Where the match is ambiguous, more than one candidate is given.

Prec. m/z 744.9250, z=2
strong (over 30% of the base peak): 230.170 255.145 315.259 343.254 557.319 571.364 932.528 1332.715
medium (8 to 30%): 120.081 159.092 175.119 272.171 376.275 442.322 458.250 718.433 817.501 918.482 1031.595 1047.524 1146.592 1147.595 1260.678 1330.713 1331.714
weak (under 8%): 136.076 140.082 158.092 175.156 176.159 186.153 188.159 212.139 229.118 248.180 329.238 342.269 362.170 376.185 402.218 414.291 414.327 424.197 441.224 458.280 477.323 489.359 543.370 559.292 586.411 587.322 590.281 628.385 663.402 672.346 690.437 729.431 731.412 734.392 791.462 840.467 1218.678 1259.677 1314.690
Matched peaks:
ion	m/z
y1 +R	175.119
y2 +P	272.171
y3 +W	458.250
y4 +V	557.319
y5 +D	672.346
y7 +FV	918.482
y8 +E	1047.524
y9 +V	1146.592
b1 +(tmt)-I	343.254
b2 +V	442.322
b3 +E	571.364
b4 +F	718.433
b5 +V	817.501
b6 +D	932.528
b7 +V	1031.595
y1-17	158.092
y2-17	255.145
y3-17	441.224
a1	315.259
a2	414.327
a3	543.370
a4	690.437
internal VE	229.118
internal FVD	362.170
internal VEF	376.185
imm(F)	120.081
imm(W)	159.092
intact tag	230.170
y9 iso1	1147.595
Interpretation: (tmt)-IVEFVDVWPR
ID confidence: confident, 99%
Modifications: a TMT 6/10/11-plex tag on the N-terminus | Chemical formula: C69[13C]4H110N15[15N]O17 | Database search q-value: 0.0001 | Precursor neutral mass: 1487.835 Da

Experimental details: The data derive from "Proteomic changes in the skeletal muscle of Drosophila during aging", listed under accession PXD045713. This sample is of Drosophila melanogaster origin. Enzymatic digestion was performed using trypsin. The spectra come from Orbitrap Fusion, and fragmentation was by HCD.